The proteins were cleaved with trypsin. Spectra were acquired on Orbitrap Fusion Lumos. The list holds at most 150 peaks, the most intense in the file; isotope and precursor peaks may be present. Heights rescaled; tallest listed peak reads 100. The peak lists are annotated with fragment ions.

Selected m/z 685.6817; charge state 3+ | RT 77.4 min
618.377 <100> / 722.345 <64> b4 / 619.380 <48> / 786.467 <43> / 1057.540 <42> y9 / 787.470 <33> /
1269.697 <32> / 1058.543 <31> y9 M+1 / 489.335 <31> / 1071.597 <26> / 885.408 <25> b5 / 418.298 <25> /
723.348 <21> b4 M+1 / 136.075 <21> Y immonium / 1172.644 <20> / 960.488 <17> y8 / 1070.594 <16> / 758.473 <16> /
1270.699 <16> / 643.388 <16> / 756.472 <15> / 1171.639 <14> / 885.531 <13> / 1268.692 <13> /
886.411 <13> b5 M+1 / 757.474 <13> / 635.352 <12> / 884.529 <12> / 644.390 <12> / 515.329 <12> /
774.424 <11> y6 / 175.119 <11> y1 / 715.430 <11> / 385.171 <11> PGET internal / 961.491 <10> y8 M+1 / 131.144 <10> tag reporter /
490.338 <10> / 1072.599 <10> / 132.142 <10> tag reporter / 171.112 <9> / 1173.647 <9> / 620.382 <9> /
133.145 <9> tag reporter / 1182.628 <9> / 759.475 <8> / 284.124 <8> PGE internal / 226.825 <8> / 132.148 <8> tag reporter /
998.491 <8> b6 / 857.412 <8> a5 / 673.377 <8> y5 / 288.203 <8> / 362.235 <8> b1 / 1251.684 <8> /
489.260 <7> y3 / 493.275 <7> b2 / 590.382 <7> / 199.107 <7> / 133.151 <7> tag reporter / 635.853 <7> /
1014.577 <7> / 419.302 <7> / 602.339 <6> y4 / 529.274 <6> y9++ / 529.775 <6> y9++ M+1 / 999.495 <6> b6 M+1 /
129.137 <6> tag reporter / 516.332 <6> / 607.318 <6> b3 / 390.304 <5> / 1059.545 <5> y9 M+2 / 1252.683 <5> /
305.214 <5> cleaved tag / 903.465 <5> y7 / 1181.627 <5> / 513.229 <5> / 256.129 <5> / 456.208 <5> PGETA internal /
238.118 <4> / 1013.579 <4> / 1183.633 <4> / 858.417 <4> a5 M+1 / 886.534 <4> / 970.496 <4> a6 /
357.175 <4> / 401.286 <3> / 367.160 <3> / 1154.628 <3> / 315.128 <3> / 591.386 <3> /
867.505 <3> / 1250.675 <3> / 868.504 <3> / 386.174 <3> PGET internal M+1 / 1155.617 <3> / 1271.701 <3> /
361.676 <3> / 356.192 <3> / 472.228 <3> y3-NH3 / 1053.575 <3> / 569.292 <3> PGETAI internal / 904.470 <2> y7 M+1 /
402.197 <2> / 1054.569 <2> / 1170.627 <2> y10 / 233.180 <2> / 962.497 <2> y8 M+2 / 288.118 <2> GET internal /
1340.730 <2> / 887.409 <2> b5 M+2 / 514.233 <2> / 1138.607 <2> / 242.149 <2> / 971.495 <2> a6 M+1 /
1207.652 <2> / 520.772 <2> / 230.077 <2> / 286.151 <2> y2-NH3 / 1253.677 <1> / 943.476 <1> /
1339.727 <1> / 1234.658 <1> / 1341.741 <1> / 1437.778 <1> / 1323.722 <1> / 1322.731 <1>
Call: [TMTpro]-GMNDYLPGETAIWQR
P(correct): 99%
Chemical formula: C85[13C]7H140N22[15N]2O27S | Mass error: +0.8 ppm | Explained intensity: 37% | Backbone bonds with an ion: 13 of 14 | Neutral mass: 2054.023 Da
Probably mixed in: [TMTpro]-LAEPAPTGEQLQNILR, charge 3, m/z 685.39; its peaks: y2 = 288.203, y3 = 401.286, b2 = 489.335, y4 = 515.329, b3 = 618.377, y5 = 643.388, b4 = 715.430, y6 = 756.472, b5 = 786.467, y7 = 884.529, y9 = 1070.594, y10 = 1171.639, y11 = 1268.692, y12 = 1339.727